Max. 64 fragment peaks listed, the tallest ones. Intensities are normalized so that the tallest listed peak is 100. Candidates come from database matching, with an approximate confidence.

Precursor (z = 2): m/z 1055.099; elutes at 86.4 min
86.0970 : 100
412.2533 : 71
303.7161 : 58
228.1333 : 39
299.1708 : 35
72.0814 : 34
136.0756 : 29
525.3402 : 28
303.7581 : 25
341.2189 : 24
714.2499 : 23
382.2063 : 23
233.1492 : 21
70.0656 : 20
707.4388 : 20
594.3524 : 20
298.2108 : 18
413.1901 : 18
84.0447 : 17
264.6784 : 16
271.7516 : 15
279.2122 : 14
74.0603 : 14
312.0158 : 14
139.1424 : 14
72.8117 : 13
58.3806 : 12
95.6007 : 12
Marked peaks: {"y2 +TL": 233.1492, "b2 +IN": 228.1333, "b3 +I": 341.2189, "b4 +A": 412.2533, "b5 +I": 525.3402, "int. IAI": 298.2108, "int. NIA": 299.1708, "int. VPQG": 382.2063, "immonium P": 70.0656, "immonium V": 72.0814, "immonium T": 74.0603, "immonium E-H2O": 84.0447, "immonium L/I": 86.0970}
Candidates, best first:
  INIAILTVPQGVAQEITDTL - 55%
  something else - 45%

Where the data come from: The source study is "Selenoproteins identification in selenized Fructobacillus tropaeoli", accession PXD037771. The sample analysed here came from Fructobacillus tropaeoli. Sample details: strain: CRL 2034; material: cell-free extract; medium: MRSf; time: 24 h growth; extract: size-exclusion chromatography selenium peak fraction, trypsin digest. Proteins were digested with trypsin. Recorded with HCD fragmentation (instrument: Q Exactive HF).